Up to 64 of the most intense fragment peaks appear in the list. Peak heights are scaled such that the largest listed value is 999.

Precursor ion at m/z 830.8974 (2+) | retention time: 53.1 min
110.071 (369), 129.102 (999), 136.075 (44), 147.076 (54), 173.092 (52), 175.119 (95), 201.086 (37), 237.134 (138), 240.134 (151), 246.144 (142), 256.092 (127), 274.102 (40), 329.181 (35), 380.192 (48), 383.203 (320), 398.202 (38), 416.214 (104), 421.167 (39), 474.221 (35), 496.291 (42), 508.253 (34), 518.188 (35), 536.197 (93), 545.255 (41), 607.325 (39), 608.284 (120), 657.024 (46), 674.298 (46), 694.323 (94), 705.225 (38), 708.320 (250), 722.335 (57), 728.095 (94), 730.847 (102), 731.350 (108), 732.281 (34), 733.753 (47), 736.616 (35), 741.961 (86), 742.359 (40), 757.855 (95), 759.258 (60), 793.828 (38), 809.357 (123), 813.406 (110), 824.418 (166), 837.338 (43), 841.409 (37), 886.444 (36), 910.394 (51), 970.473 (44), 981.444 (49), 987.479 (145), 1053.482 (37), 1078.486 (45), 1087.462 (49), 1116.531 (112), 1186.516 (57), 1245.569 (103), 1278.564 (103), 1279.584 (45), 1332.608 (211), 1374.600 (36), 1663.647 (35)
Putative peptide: AEKSEEYAEQLHVQ
Confidence: secure, 99%
Lower-ranked matches: none
PTMs: none; Formula: C71H109N19O27; Monoisotopic mass: 1659.7740 Da; Explained intensity: 50%; Backbone bonds with an ion: 10 of 13; Protein's organism: Homo sapiens; Measured neutral mass: 1659.780 Da
Annotation: immonium H = 110.071; immonium Y = 136.075; y1 = 147.076; a2 = 173.092; b2 = 201.086; internal-HV = 237.134; y2 = 246.144; b3 = 329.181; y3 = 383.203; b4-H2O = 398.202; b4 = 416.214; internal-EKSE = 474.221; y4 = 496.291; internal-EQLH = 508.253; b5 = 545.255; y5-NH3 = 607.325; b6 = 674.298; b12(2+) = 708.320; y12-NH3(2+) = 722.335; y12(2+) = 730.847; y12(2+) iso1 = 731.350; b13(2+) = 757.855; y7 = 824.418; y8-NH3 = 970.473; y8 = 987.479; y9 = 1116.531; y10 = 1245.569; b11 = 1278.564; y11 = 1332.608

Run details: Taxonomy: Homo sapiens. The sample: material: ejaculated spermatozoa. Fragment ions were generated by HCD.